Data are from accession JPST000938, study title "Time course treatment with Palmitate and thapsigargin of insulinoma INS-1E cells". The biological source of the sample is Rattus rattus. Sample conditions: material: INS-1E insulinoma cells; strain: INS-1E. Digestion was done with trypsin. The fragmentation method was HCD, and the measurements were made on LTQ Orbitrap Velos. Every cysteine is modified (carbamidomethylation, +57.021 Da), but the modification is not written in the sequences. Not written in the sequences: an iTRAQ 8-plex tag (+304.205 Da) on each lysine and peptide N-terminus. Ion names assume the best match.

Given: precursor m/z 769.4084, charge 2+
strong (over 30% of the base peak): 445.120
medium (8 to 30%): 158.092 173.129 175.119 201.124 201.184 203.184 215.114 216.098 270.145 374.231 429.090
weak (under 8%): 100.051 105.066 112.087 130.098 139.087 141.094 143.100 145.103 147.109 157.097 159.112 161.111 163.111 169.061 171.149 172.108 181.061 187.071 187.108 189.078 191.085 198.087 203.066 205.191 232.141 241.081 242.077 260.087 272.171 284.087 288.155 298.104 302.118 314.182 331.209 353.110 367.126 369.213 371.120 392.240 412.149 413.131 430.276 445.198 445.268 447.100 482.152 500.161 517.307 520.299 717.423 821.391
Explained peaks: y1 +R (175.12), y2 +G (232.14), y3 +V (331.21), y4 +V (430.28), y5 +S (517.31), y7 +SI (717.42), b1 +S (392.24), b2 +Q (520.30), b5 +EGD (821.39), y1-NH3 (158.09), y2-NH3 (215.11), y3-NH3 (314.18), int. GDS-H2O (242.08), int. GDS (260.09), int. SIS-H2O (270.15), int. SIS (288.16), R-NH3 immonium (112.09)
Top candidate: SQEGDSISVVGR (0.99)
Molecular formula: C56[13C]7H108N19[15N]O24
Precursor mass error: -1.8 ppm
Share of listed intensity explained: 28%
Bonds covered: 8 of 11
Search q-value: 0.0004